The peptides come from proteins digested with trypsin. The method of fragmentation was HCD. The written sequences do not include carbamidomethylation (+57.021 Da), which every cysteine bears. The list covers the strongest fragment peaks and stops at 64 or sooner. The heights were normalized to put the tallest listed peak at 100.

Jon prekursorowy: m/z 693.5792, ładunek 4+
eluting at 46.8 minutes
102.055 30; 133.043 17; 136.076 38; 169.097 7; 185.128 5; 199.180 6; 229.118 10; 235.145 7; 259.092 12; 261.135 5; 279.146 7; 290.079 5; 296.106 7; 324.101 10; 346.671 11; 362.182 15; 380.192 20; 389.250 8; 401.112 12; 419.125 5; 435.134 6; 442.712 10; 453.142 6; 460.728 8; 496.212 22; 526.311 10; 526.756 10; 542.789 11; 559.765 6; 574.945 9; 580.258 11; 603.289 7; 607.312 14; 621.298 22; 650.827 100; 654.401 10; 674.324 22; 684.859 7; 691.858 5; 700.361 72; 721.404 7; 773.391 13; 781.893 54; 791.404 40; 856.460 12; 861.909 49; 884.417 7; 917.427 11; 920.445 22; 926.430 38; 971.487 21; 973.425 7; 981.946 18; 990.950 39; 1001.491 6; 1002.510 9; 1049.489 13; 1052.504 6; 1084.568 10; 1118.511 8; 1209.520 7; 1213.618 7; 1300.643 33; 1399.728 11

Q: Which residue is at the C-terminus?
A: R (arginine).

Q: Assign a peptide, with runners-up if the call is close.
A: (+42.01)-VHTPSGAVEECYVSELDSDKHTIR
Probability: 99%
Close rivals: none found

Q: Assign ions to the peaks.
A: 650.827 y11 2+, 700.361 y12 2+, 781.893 y13 2+, 861.909 y14 2+, 791.404 b8, 990.950 y16 2+, 926.430 y15 2+, 136.076 imm(Y), 1300.643 y11, 102.055 imm(E), 920.445 b9, 674.324 b7-H2O, 621.298 b6, 971.487 y8, 380.192 b3, 981.946 y16-H2O 2+, 133.043 imm(C(cam)), 362.182 b3-H2O, 607.312 y10 2+, 773.391 b8-H2O, 1049.489 b10, 856.460 y7, 401.112 int(EEC-H2O), 259.092 int(EE), 346.671 b7 2+, 1399.728 y12, 917.427 y15-H2O 2+, 542.789 y9 2+, 1084.568 y9, 324.101 int(CY), 526.311 y4, 654.401 y5, 229.118 int(VE), 574.945 y14 3+, 389.250 y3, 460.728 b9 2+, 603.289 b6-H2O, 1213.618 y10, 1209.520 b11, 279.146 b2, 296.106 int(CY-CO), 453.142 int(ECY), 435.134 int(ECY-H2O), 290.079 int(EC), 261.135 b2-H2O, 419.125 int(EEC)